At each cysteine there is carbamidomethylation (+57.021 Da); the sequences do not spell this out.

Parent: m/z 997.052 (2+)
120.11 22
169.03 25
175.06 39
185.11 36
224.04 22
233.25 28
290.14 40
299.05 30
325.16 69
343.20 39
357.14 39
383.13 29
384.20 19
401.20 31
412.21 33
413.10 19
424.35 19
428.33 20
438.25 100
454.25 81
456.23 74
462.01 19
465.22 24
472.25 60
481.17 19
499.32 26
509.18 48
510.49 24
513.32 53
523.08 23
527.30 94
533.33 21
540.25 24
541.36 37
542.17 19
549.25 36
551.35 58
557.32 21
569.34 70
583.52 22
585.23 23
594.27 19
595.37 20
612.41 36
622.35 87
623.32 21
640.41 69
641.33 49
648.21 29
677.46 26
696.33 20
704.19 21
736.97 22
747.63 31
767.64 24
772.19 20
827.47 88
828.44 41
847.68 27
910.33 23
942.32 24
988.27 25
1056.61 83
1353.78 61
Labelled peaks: 175.06 y1 +R, 290.14 y2 +N(+0.98), 549.25 y5 +SGD, 648.21 y6 +V, 1056.61 y10, 1353.78 y13 +PLS, 677.46 y13^2+, 456.23 b5, 569.34 b6 +I, 640.41 b7 +A, 438.25 b5-18, 551.35 b6-18, 622.35 b7-18, 428.33 a5, 541.36 a6, 612.41 a7, 988.27 parent-18^2+, 623.32 b7-18 iso1
Leading candidate: LPSGTIAPLSPLVVVSGDN(+0.98)R (prob. 99%)
Backbone bonds with an ion: 8 of 19 | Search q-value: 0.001 | Residues the ladder does not order: L1-T5, P8-S10, P11-V14, S16-D18

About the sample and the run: Species in the dataset: Rhizobium sp. Leaf68 and Sphingomonas sp. Leaf257. Enzyme used for proteolysis: trypsin. Fragmentation: HCD; instrument: Orbitrap Fusion. The fragment scans are low resolution (about ±0.5 m/z).